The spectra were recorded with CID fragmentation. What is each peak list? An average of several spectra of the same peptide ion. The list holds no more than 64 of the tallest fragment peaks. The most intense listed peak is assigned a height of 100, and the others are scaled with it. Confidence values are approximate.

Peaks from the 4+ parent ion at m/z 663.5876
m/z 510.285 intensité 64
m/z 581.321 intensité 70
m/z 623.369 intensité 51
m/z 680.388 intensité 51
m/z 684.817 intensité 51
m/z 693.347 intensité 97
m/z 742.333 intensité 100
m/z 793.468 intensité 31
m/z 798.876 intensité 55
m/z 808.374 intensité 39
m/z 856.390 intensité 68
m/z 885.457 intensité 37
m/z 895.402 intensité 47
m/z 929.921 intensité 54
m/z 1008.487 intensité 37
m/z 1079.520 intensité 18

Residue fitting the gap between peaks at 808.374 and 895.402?
Observed 87.028, residue mass 87.032, matched to serine (S).

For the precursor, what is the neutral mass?
2650.321 Da, from (m/z − 1.00728) × 4.

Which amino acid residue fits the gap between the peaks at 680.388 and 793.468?
The residue mass of leucine or isoleucine (L/I) is 113.084, which matches the gap of 113.080.

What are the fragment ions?
510.285 [b5], 581.321 [b6], 623.369 [int PLEAVL], 680.388 [b7], 684.817 [y12++], 693.347 [y5], 742.333 [y13++], 793.468 [b8], 798.876 [y14++], 808.374 [y6], 856.390 [y15++], 895.402 [y7], 929.921 [y16++], 1008.487 [y8], 1079.520 [y9]

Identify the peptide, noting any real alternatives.
VAPLEAVLFDIDGTMAISDPFHHR, near certain, 99%

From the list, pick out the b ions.
b5, b6, b7 and b8.